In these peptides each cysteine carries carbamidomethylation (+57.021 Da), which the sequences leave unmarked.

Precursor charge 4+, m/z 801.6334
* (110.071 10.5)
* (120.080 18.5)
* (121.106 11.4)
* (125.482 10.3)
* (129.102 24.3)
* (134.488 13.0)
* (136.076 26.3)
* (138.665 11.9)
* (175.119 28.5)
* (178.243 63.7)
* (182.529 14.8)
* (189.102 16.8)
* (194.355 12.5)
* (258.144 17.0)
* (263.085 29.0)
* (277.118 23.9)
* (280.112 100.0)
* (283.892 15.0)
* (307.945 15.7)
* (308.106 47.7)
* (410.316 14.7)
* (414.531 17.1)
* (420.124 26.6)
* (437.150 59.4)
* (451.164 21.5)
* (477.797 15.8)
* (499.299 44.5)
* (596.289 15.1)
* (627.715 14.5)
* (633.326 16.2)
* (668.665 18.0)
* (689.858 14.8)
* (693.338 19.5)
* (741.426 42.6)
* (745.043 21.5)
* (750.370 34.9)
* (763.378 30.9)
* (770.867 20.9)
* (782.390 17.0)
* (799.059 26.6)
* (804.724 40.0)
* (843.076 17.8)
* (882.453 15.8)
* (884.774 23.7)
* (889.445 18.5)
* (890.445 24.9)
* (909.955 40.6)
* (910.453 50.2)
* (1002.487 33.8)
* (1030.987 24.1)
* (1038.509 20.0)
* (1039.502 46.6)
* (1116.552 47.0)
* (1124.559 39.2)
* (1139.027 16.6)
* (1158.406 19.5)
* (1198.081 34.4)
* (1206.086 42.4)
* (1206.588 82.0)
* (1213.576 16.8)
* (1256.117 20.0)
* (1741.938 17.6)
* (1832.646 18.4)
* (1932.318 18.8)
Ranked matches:
  CFEVSAVYGLGW[+15.9949]GHVFNHRDDLEPINR	very low
Neutral mass: 3202.504 Da
Fragment ions: 280.11 (a2) | 1206.59 (y20 2+ M+1) | 437.15 (b3) | 910.45 (y15 2+ M+1) | 308.11 (b2) | 1039.50 (y17 2+) | 499.30 (y4) | 741.43 (y6) | 1206.09 (y20 2+) | 909.96 (y15 2+) | 1124.56 (y19 2+) | 1002.49 (y16-NH3 2+) | 763.38 (y12 2+) | 175.12 (y1) | 136.08 (imm Y) | 1030.99 (y17-NH3 2+) | 693.34 (y17 3+) | 120.08 (imm F) | 258.14 (internal VSA) | 110.07 (imm H)

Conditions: Organism(s): Prevotella intermedia ATCC 25611 = DSM 20706. Conditions of this sample: strain: ATCC 25611; medium: brain-heart infusion and tryptic soy broth with hemin, vitamin K and cysteine; time: 24 h growth. Digestion of the proteins employed trypsin. Data acquired on Orbitrap Fusion Lumos.